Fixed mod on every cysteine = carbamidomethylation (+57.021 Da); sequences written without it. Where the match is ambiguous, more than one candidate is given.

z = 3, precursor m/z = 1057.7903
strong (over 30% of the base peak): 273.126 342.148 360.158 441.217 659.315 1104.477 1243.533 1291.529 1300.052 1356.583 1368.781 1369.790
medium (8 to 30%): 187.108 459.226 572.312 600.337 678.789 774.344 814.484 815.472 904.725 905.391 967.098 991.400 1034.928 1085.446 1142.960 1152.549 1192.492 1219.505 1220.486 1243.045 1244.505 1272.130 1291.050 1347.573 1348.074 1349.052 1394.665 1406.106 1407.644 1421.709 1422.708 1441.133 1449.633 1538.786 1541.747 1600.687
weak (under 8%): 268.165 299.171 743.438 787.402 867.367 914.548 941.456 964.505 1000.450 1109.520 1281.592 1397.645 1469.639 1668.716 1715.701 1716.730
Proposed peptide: [Carbamyl]-MVSVINTVDTSHEDMIHDAQMDYYGTR (fairly high, 90%)
Molecular formula: C132H203N37O48S3; Precursor error: -8.0 ppm; Explained intensity: 47%; Residues whose order the peaks leave open: M1-V2, V4-I5, H12-E13, A19-Q20, Y23-R27
Fragment annotation: 187.108 int(VS), 360.158 int(DMI), 659.315 y_5, 678.789 y_11++, 774.344 y_6, 905.391 y_7, 991.400 y_16++, 1034.928 y_17++, 1085.446 y_18++, 1104.477 y_9, 1142.960 y_19++, 1192.492 y_20++, 1219.505 y_10, 1243.045 y_21++, 1291.050 y_22-H2O++, 1291.529 y_22-NH3++, 1300.052 y_22++, 1347.573 y_23-H2O++, 1348.074 y_23-NH3++, 1356.583 y_11, 1406.106 y_24++, 1441.133 y_25-NH3++, 1449.633 y_25++, 1469.639 y_12, 1600.687 y_13, 1715.701 y_14

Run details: Sample from Homo sapiens. The sample: run type: fraction series; material: cell lysate tryptic digest; method: 2D SCX-RP UHPLC-MS/MS, long gradients; fraction: SCX 20 mM salt step. The digest was prepared with trypsin. Ions fragmented via HCD.